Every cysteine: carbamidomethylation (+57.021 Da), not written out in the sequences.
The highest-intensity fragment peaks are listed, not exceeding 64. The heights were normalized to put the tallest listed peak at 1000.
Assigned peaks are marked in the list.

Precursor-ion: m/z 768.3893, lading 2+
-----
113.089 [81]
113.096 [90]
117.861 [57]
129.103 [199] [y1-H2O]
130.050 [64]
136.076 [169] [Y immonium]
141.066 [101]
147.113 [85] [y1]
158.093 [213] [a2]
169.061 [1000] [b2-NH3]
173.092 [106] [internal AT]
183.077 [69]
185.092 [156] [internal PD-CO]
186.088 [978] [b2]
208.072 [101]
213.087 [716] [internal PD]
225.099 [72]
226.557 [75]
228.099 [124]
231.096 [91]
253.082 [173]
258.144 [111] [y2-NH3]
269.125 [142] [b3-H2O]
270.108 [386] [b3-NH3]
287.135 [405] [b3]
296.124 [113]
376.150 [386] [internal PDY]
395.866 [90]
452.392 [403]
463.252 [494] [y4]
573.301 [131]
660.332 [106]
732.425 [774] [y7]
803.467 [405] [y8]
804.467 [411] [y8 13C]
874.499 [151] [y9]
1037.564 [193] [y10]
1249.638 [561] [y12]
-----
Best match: NATPDYAAGLVSTQK - 99%
Monoisotopic mass: 1534.7627 Da
Error: +0.9 ppm
Share of listed intensity explained: 81%
Backbone bonds with an ion: 8 of 14
Species: Homo sapiens
Precursor neutral mass: 1534.764 Da

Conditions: The sample was sourced from Homo sapiens. Fragmented using HCD.